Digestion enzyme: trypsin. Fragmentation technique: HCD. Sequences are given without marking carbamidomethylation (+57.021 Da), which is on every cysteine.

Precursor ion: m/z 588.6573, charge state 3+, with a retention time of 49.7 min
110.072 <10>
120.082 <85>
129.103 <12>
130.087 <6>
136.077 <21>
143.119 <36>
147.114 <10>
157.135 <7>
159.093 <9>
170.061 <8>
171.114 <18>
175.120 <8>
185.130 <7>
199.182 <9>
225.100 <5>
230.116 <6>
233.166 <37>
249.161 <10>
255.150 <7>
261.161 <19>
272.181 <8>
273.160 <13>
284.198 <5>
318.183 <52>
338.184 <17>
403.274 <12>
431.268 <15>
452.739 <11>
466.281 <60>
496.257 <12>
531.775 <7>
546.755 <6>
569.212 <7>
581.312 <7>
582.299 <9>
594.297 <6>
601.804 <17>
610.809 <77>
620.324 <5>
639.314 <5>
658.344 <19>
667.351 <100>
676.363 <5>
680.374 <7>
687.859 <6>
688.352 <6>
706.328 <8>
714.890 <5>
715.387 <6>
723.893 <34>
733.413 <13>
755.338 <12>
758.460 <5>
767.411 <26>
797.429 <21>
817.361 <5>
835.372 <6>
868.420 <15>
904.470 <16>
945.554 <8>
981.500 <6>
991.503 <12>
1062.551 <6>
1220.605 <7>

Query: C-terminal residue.
Lysine, symbol K.

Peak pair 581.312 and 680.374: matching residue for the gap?
Delta = 99.062; match: valine (V) (residue mass 99.068).

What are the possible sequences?
* GLFILGTASHSVDYRK (99%)

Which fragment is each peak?
110.072  imm(H)
120.082  imm(F)
129.103  y1-H2O
130.087  y1-NH3
136.077  imm(Y)
143.119  a2
147.114  y1
171.114  b2
225.100  SH internal
230.116  GTA internal
233.166  LF-CO internal
261.161  LF internal
284.198  ILG internal
318.183  b3
403.274  a4
431.268  b4
452.739  y7 2+
466.281  y3
496.257  y8 2+
531.775  y9 2+
581.312  y4
582.299  y10 2+
601.804  y11-H2O 2+
610.809  y11 2+
658.344  y12-H2O 2+
667.351  y12 2+
680.374  y5
714.890  y13-H2O 2+
715.387  y13-NH3 2+
723.893  y13 2+
767.411  y6
797.429  y14 2+
904.470  y7
991.503  y8
1220.605  y11